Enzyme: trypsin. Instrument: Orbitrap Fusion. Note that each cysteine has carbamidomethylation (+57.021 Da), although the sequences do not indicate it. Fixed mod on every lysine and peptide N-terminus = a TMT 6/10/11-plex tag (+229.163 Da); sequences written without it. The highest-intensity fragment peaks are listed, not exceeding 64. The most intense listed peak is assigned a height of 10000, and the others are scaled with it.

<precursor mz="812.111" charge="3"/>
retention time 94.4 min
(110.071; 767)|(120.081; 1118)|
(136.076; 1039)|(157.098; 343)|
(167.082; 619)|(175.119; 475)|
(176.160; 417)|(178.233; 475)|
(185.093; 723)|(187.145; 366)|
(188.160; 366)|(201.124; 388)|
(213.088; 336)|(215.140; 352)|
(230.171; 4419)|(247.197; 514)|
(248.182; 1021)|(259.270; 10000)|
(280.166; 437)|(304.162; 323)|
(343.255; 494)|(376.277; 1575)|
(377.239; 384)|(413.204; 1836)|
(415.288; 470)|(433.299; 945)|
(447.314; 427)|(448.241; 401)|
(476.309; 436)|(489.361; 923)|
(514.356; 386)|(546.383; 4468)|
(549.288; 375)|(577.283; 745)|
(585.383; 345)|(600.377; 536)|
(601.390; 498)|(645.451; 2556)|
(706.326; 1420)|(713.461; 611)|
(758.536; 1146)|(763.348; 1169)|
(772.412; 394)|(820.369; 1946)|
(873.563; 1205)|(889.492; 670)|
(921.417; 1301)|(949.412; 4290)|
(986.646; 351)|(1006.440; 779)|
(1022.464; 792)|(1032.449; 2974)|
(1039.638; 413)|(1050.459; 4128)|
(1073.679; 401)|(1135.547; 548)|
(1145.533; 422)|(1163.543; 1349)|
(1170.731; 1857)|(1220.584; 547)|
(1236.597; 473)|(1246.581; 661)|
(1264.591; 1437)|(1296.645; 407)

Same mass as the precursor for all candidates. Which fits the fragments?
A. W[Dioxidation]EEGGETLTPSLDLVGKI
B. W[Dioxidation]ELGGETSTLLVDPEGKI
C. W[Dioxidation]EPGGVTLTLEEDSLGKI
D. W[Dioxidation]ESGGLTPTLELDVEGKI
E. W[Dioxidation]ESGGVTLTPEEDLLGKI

The peptide is W[Dioxidation]EEGGETLTPSLDLVGKI (A). Series b and y, matched ions: 17 for A, 4 for B, 4 for C, 4 for D and 4 for E.

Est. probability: 0.90
Interpreted peaks:
* 489.36 = y(2)
* 546.38 = y(3)
* 645.45 = y(4)
* 758.54 = y(5)
* 873.56 = y(6)
* 986.65 = y(7)
* 1073.68 = y(8)
* 1170.73 = y(9)
* 448.24 = b(1)
* 577.28 = b(2)
* 706.33 = b(3)
* 763.35 = b(4)
* 820.37 = b(5)
* 949.41 = b(6)
* 1050.46 = b(7)
* 1163.54 = b(8)
* 1264.59 = b(9)
* 1032.45 = b(7)-H2O
* 1145.53 = b(8)-H2O
* 1246.58 = b(9)-H2O
* 549.29 = a(2)
* 921.42 = a(6)
* 1022.46 = a(7)
* 1135.55 = a(8)
* 1236.60 = a(9)
* 157.10 = VG internal
* 167.08 = PS-H2O internal
* 185.09 = PS internal
* 187.15 = TL-CO internal
* 201.12 = SL internal
* 215.14 = TL internal
* 413.20 = PSLD internal
* 415.29 = GK internal
* 514.36 = VGK internal
* 230.17 = intact tag